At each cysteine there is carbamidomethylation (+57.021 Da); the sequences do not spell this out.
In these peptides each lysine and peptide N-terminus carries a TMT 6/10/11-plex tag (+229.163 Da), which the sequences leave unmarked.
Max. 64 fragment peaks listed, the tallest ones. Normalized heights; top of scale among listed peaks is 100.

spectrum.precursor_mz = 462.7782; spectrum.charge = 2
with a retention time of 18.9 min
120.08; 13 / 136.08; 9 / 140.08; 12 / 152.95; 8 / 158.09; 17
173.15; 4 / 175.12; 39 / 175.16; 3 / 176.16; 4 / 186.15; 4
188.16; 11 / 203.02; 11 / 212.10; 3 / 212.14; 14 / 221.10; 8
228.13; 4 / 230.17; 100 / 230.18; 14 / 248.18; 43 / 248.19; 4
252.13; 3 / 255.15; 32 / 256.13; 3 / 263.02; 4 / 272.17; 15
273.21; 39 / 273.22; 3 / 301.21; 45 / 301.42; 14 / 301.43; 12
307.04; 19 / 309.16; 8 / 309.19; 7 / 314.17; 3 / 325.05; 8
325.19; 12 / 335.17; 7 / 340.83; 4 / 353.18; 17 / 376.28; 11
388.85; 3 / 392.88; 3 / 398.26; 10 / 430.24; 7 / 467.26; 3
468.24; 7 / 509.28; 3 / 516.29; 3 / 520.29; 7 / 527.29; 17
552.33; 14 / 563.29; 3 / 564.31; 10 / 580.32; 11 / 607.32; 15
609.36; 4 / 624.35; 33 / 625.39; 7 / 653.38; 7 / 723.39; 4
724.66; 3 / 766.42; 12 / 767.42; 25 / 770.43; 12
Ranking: {"APPGTPR": "99%"}
Formula: C38[13C]4H70N11[15N]O11
Calculated mass: 923.5392 Da
Intensity explained: 52%
Identified fragments:
120.08; 13 "n/a" / 136.08; 9 "n/a" / 140.08; 12 "n/a" / 152.95; 8 "n/a" / 158.09; 17 "y1-NH3"
173.15; 4 "n/a" / 175.12; 39 "y1" / 175.16; 3 "n/a" / 176.16; 4 "n/a" / 186.15; 4 "n/a"
188.16; 11 "n/a" / 203.02; 11 "n/a" / 212.10; 3 "n/a" / 212.14; 14 "n/a" / 221.10; 8 "n/a"
228.13; 4 "n/a" / 230.17; 100 "whole tag" / 230.18; 14 "n/a" / 248.18; 43 "n/a" / 248.19; 4 "n/a"
252.13; 3 "int(PPG)" / 255.15; 32 "y2-NH3" / 256.13; 3 "int(PGT)" / 263.02; 4 "n/a" / 272.17; 15 "y2"
273.21; 39 "a1" / 273.22; 3 "n/a" / 301.21; 45 "b1" / 301.42; 14 "n/a" / 301.43; 12 "n/a"
307.04; 19 "n/a" / 309.16; 8 "n/a" / 309.19; 7 "n/a" / 314.17; 3 "n/a" / 325.05; 8 "n/a"
325.19; 12 "n/a" / 335.17; 7 "n/a" / 340.83; 4 "n/a" / 353.18; 17 "int(PPGT)" / 376.28; 11 "n/a"
388.85; 3 "n/a" / 392.88; 3 "n/a" / 398.26; 10 "b2" / 430.24; 7 "y4" / 467.26; 3 "n/a"
468.24; 7 "n/a" / 509.28; 3 "y5-H2O" / 516.29; 3 "n/a" / 520.29; 7 "n/a" / 527.29; 17 "y5"
552.33; 14 "b4" / 563.29; 3 "n/a" / 564.31; 10 "n/a" / 580.32; 11 "n/a" / 607.32; 15 "y6-NH3"
609.36; 4 "n/a" / 624.35; 33 "y6" / 625.39; 7 "a5" / 653.38; 7 "b5" / 723.39; 4 "n/a"
724.66; 3 "n/a" / 766.42; 12 "n/a" / 767.42; 25 "n/a" / 770.43; 12 "n/a"

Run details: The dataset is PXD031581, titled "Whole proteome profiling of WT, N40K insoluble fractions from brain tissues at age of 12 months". The sample material stems from Mus musculus. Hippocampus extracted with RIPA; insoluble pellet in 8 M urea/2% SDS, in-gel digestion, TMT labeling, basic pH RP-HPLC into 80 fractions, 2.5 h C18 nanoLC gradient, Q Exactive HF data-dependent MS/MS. Digestion protease: trypsin. Spectra from Q Exactive HF, fragmentation method HCD.